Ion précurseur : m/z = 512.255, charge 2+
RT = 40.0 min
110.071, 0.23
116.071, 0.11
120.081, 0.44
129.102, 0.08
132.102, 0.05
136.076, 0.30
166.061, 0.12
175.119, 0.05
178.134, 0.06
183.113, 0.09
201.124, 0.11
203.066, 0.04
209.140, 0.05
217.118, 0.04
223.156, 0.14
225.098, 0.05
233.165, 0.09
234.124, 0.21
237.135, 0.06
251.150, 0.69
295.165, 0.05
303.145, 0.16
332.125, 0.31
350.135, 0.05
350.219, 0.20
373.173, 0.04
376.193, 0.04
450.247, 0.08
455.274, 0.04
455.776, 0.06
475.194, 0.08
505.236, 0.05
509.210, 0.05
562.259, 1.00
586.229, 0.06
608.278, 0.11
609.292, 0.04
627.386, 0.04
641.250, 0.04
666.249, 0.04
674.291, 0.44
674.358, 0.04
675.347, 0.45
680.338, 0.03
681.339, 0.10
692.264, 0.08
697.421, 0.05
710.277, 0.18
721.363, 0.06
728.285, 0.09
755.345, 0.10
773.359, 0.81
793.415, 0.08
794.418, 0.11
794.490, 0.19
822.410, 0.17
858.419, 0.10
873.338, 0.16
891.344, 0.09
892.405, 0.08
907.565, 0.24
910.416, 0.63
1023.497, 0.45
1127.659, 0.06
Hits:
1) LHVAQGDHF 99%
Share of listed intensity explained: 46%
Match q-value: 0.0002
Protein's organism: Homo sapiens
Neutral mass: 1022.495 Da
Order not shown by the fragments: A4-Q5, G6-D7
Annotated peaks:
  110.071 immonium H
  120.081 immonium F
  209.140 int HV-CO
  223.156 a2
  237.135 int HV
  251.150 b2
  303.145 y2
  350.219 b3
  475.194 y4
  586.229 y5-NH3
  674.291 y6
  721.363 b7
  755.345 y7-H2O
  773.359 y7
  858.419 b8
  892.405 y8-H2O
  910.416 y8
  1023.497 precursor
Looks chimeric with: DSFIGENSR, 2+, precursor 512.74. Ions: y1 175.119, b2 203.066, b3 350.135, y3 376.193, y4 505.236, y5 562.259, y6 675.347, y7 822.410

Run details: The sample is from Homo sapiens. Conditions of this sample: material: primary tumor tissue (colon); clinical group: colorectal adenocarcinoma; extract: HLA class I peptides (W6/32 immunoprecipitation). Prep note: protease digestion skipped. The instrument used was Orbitrap Ascend.